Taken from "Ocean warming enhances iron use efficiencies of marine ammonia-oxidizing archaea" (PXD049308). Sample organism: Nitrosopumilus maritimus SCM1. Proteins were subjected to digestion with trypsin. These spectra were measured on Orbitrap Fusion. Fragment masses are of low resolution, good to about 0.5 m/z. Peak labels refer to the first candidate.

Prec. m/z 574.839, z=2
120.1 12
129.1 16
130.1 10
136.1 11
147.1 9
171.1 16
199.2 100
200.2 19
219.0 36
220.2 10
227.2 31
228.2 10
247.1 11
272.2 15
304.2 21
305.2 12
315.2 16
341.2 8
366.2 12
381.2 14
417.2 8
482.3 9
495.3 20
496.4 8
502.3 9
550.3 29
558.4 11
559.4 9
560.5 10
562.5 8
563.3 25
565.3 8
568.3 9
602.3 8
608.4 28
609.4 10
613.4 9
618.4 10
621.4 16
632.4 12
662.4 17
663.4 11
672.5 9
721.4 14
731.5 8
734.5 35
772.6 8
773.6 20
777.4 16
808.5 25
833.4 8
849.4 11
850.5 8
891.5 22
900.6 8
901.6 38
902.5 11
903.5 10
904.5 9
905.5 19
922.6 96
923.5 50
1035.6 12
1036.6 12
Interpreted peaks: 147.1 -> y1, 381.2 -> y3, 495.3 -> y4, 608.4 -> y5, 721.4 -> y6, 808.5 -> y7, 922.6 -> y8, 1035.6 -> y9, 227.2 -> b2, 341.2 -> b3, 129.1 -> y1-H2O, 905.5 -> y8-NH3, 199.2 -> a2, 136.1 -> immonium Y, 496.4 -> y4 M+1, 609.4 -> y5 M+1, 923.5 -> y8 M+1
Ranking:
  IINSIINAYK | 99%
Modifications: none | Elemental formula: C53H89N13O15 | Matched intensity: 42% | Bond coverage: 8 of 9 | Protein: Regulatory protein ArsR (Nmar_1628, A9A646) | Residues: 399-408 | Taxon: Nitrosopumilus maritimus